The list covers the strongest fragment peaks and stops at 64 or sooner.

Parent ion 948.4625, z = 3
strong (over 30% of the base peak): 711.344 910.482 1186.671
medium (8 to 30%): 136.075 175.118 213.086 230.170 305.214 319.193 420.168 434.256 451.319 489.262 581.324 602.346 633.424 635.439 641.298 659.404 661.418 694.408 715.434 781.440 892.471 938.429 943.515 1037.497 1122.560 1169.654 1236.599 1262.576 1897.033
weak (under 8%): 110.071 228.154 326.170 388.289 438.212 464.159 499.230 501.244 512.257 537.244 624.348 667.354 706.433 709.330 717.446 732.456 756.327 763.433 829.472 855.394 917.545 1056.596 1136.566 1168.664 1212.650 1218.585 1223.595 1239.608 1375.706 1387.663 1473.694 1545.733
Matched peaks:
| m/z | ion |
|---|---|
| 175.12 | y1 +R |
| 512.26 | y4 +AHE |
| 641.30 | y5 +E |
| 756.33 | y6 +D |
| 855.39 | y7 +V |
| 434.26 | b1 +(+304.21)-E |
| 581.32 | b2 +F |
| 694.41 | b3 +L |
| 781.44 | b4 +S |
| 910.48 | b5 +E |
| 1122.56 | b7 +PD |
| 938.43 | y8-CH4SO |
| 1037.50 | y9-CH4SO |
| 1136.57 | y10-CH4SO |
| 1223.60 | y11-CH4SO |
| 1473.69 | y13-CH4SO |
| 763.43 | b4-H2O |
| 892.47 | b5-H2O |
| 1375.71 | b10-H2O |
| 326.17 | PDL internal |
| 110.07 | Imm-H |
| 136.08 | Imm-Y |
| 305.21 | cleaved tag |
Sequence: (+304.21)-EFLSEPDLASYSVVM(+15.99)VDEAHER - high, 99%
Mods: a TMTpro tag on the N-terminus and oxidation on M15
Formula: C118[13C]7H192N28[15N]2O43S
Matched intensity: 30%
Precursor neutral mass: 2842.366 Da
Order not shown by the fragments: P6-D7, L8-M15, A19-E21

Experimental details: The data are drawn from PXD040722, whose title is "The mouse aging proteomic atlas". Material from Mus musculus was analysed. Conditions of this sample: strain: C57BL/6J; genotype: wild type; mixed in run: ages 6, 15, 24 and 30 months. Proteins were cut into peptides with trypsin. These spectra were measured on Orbitrap Fusion Lumos.